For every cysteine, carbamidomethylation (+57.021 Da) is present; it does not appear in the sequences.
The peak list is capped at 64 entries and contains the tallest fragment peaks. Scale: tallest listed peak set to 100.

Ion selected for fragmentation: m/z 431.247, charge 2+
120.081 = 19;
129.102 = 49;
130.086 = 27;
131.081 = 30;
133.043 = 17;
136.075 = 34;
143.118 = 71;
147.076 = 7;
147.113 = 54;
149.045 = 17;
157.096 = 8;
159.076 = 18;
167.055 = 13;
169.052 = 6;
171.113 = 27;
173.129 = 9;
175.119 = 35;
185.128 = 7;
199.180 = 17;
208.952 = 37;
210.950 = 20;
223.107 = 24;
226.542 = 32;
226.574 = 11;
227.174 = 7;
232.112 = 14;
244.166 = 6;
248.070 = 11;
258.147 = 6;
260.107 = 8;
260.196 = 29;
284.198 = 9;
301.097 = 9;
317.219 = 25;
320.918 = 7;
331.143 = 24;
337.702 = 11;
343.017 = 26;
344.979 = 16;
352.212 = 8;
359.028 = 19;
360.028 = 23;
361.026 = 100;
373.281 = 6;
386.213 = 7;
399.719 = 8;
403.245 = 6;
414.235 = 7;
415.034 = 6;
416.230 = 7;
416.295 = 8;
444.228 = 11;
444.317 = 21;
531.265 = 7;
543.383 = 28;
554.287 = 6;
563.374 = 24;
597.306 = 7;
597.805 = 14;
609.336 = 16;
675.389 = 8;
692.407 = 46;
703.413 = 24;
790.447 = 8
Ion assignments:
147.11 → y1
260.20 → y2
373.28 → y3
444.32 → y4
543.38 → y5
703.41 → y6
352.21 → y6++
790.45 → y7
159.08 → b2
129.10 → y1-H2O
130.09 → y1-NH3
301.10 → b3-H2O
131.08 → a2
284.20 → VAI internal
331.14 → CVA internal
444.23 → CVAI internal
133.04 → imm. C(cam)
Ranking:
#1 ASCVAIIK, probability 0.99
Molecular formula: C37H68N10O11S; Theoretical neutral mass: 860.4790 Da; Matched intensity: 31%; Bond coverage: 7 of 7; Protein match: M42 family peptidase (CBS1_04255, A0ABX5QRF8); Residues: 180-187; Observed mass: 860.479 Da

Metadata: The specimen is from Fervidobacterium changbaicum. The digest was prepared with trypsin. Spectra were acquired on Orbitrap Exploris 480.